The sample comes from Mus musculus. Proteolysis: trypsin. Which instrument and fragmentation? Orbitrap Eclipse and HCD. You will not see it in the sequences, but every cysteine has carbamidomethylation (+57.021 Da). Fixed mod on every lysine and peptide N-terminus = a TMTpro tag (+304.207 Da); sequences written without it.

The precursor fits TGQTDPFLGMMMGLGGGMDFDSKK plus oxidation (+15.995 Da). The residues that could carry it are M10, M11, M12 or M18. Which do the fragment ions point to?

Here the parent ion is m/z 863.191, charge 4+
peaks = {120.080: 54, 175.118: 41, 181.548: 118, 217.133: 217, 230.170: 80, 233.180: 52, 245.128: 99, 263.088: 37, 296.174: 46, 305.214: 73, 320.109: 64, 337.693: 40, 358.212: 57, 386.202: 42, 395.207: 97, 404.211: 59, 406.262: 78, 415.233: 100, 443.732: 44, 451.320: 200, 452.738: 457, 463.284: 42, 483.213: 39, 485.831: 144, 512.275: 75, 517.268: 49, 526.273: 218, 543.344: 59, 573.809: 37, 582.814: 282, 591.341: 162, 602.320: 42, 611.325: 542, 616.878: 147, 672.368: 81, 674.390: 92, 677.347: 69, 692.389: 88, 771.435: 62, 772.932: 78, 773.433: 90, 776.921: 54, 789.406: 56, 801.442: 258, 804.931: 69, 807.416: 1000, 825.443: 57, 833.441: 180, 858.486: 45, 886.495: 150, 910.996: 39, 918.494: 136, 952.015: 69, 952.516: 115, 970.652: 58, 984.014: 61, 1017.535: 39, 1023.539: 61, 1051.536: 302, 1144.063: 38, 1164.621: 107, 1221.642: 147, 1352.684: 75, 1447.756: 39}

What is seen for y9++ at 804.931, y10++ at 833.441 and y12++ at 918.494 fits M18 and does not fit M12. The assignment to M18 agrees with y9++ at 804.931, y10++ at 833.441 and y12++ at 918.494, while the assignment to M11 does not. Evidence: y10++ at 833.441, y12++ at 918.494 and b10+ at 1352.684. Fits M18. Does not fit M10. Site: M18. Peptide: TGQTDPFLGMMMGLGGGM[Oxidation]DFDSKK.

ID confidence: almost certain
Marked peaks:
451.320  y1+
970.652  y3+
485.831  y3++
543.344  y4++
616.878  y5++
674.390  y6++
804.931  y9++
833.441  y10++
918.494  y12++
984.014  y13++
406.262  b1+
463.284  b2+
591.341  b3+
692.389  b4+
807.416  b5+
1051.536  b7+
1164.621  b8+
1221.642  b9+
1352.684  b10+
772.932  y9-CH4SO++
801.442  y10-CH4SO++
886.495  y12-CH4SO++
952.015  y13-CH4SO++
789.406  b5-H2O+
1023.539  a7+
217.133  PF-CO internal
245.128  PF internal
263.088  MM internal
320.109  GMM internal
358.212  PFL internal
415.233  PFLG internal
120.080  immonium F
305.214  whole tag
773.433  y9-CH4SO++ M+1
952.516  y13-CH4SO++ M+1